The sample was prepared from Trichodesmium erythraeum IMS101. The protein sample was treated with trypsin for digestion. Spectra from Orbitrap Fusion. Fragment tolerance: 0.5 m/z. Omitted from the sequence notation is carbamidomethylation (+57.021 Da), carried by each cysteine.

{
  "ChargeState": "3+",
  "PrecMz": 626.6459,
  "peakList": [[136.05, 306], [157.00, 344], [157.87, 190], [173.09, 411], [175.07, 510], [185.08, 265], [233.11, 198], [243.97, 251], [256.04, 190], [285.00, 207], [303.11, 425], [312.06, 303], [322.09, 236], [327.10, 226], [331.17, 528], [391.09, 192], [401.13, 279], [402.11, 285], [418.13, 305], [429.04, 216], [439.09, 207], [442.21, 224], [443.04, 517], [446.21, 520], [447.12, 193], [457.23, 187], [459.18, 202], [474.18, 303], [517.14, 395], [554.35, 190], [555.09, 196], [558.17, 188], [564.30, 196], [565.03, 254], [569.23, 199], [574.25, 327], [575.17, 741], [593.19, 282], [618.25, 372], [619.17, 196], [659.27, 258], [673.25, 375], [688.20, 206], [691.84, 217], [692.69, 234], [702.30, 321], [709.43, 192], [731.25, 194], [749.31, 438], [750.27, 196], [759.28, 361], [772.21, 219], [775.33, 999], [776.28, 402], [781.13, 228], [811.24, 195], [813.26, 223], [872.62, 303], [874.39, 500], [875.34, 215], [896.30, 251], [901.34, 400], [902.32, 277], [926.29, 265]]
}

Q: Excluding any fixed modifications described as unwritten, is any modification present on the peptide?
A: No modifications to list.

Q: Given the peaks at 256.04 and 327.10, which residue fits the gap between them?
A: The separation is 71.06, consistent with alanine (A) at residue mass 71.04.

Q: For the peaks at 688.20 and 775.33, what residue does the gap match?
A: The difference is 87.13, which corresponds to serine (S), residue mass 87.03.

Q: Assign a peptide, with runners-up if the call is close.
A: ALAAFEGNTEVSLEDVGR - high

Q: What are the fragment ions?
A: y1 175.07, y3 331.17, y4 446.21, y5 575.17, y6 688.20, y7 775.33, y8 874.39, b2 185.08, b3 256.04, b4 327.10, b5 474.18, y5-17 558.17, y1-18 or a2 157.00, y4 isotope 447.12